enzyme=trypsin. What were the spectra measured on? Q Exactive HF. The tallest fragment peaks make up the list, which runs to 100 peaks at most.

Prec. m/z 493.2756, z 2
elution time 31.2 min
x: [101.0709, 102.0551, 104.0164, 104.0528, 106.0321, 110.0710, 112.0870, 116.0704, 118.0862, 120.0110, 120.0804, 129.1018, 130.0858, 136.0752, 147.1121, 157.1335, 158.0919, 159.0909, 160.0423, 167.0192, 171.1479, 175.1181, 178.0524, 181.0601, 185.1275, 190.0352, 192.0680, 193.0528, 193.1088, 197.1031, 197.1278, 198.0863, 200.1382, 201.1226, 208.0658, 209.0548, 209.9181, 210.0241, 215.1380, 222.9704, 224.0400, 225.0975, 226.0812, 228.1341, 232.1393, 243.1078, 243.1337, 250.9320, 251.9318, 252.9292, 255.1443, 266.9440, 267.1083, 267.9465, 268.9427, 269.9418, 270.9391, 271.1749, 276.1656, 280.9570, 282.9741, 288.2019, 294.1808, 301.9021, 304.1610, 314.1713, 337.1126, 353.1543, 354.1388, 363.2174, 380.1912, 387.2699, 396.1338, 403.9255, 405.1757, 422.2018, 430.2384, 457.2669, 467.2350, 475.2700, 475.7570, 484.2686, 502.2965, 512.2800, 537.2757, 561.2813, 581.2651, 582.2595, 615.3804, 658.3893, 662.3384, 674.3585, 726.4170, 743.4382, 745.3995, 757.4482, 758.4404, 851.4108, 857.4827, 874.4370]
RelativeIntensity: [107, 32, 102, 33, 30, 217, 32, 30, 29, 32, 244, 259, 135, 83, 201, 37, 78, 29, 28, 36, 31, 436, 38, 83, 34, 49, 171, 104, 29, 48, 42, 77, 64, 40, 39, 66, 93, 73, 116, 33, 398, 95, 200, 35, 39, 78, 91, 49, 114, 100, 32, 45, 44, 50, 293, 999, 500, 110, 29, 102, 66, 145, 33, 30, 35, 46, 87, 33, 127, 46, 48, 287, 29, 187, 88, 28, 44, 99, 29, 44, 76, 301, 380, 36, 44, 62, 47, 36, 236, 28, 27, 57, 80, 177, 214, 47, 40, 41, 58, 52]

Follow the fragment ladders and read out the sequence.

The precursor m/z of 493.2756 at charge 2+ translates to a neutral mass of 984.537 Da.

Take water plus a proton (19.018) as the start and read the y series from the C-terminus:
y1 175.1181: +156.1003 = R
y2 288.2019: +113.0838 = L/I
y3 387.2699: +99.0680 = V
y4 502.2965: +115.0266 = D
y5 615.3804: +113.0839 = L/I
y6 743.4382: +128.0578 = Q
y7 857.4827: +114.0445 = N
Gap between the last y ion and the whole peptide (MH+): 128.06 = Q

QNQLDVLR matches; calculated mass 984.535 Da. The steps do not tell L from I, so the letters chosen there are not shown by the ladders.

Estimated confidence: 99%
Ion assignments: {"175.1181": "y1", "288.2019": "y2", "387.2699": "y3", "502.2965": "y4", "615.3804": "y5", "743.4382": "y6", "857.4827": "y7", "243.1078": "b2", "158.0919": "y1-NH3", "271.1749": "y2-NH3", "726.4170": "y6-NH3", "363.2174": "y6-H2O(2+)", "225.0975": "b2-H2O", "226.0812": "b2-NH3", "353.1543": "b3-H2O", "354.1388": "b3-NH3", "581.2651": "b5-H2O", "101.0709": "a1", "484.2686": "precursor-H2O(2+)", "112.0870": "imm. R-NH3"}